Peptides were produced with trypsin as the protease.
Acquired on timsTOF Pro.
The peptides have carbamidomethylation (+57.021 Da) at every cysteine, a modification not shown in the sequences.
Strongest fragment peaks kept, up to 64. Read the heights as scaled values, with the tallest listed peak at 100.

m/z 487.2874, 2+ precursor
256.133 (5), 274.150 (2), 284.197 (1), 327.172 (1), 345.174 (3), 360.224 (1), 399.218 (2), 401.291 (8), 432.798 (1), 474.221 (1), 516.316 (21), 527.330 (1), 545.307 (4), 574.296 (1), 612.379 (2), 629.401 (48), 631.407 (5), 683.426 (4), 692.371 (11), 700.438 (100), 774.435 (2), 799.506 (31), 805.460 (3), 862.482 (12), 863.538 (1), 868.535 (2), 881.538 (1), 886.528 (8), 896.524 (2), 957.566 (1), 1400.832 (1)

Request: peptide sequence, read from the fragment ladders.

A precursor at m/z 487.2874 with charge 2+ means a neutral mass of 972.560 Da.

y fragments, read from the C-terminus, starting with one water and one proton (19.018):
y? 401.291: +382.273 = a gap that this step does not resolve
y? 516.316: +115.025 = D
y? 629.401: +113.085 = L/I
y? 700.438: +71.037 = A
y? 799.506: +99.068 = V
Delta (MH+ - last y): 174.06 = tentatively S + S

Result: {174.06}VALD{382.273}, incomplete where a mass is shown. L stands for leucine or isoleucine, which have the same mass.

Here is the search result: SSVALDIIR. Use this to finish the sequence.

- SS: calculated 174.064, observed 174.06
- IIR: calculated 382.269, observed 382.273
The peptide's calculated mass is 972.560 Da.

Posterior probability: 99%
Labelled peaks: b3-H2O at 256.133, internal-VAL at 284.197, b4 at 345.174, y3 at 401.291, y4 at 516.316, y5-NH3 at 612.379, y5 at 629.401, y6 at 700.438, y7 at 799.506, y8-H2O at 868.535